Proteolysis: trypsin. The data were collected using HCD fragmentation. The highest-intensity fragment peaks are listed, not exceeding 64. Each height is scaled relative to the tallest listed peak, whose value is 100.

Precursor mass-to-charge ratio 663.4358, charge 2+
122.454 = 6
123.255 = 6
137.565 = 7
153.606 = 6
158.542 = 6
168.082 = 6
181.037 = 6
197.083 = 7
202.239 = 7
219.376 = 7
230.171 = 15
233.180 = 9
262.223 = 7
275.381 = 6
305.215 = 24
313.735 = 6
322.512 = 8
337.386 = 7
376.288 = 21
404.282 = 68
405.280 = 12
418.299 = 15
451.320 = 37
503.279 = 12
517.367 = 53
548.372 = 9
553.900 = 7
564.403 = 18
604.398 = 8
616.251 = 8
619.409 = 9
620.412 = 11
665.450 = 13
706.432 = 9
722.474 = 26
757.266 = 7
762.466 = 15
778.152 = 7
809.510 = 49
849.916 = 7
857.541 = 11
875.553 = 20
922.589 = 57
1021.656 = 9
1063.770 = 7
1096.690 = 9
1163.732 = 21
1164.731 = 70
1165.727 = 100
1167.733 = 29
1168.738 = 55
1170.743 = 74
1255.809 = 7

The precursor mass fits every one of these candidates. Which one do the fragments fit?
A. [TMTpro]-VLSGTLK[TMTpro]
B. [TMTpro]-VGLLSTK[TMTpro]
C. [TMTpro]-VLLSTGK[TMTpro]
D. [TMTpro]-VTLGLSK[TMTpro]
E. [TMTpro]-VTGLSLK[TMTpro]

(A)

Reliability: confident
Identified fragments: 404.28 b1 | 922.59 y6 | 517.37 b2 | 809.51 y5 | 451.32 y1 | 722.47 y4 | 305.22 cleaved tag | 376.29 a1 | 875.55 b6 | 564.40 y2 | 762.47 b5 | 665.45 y3 | 857.54 b6-H2O | 604.40 b3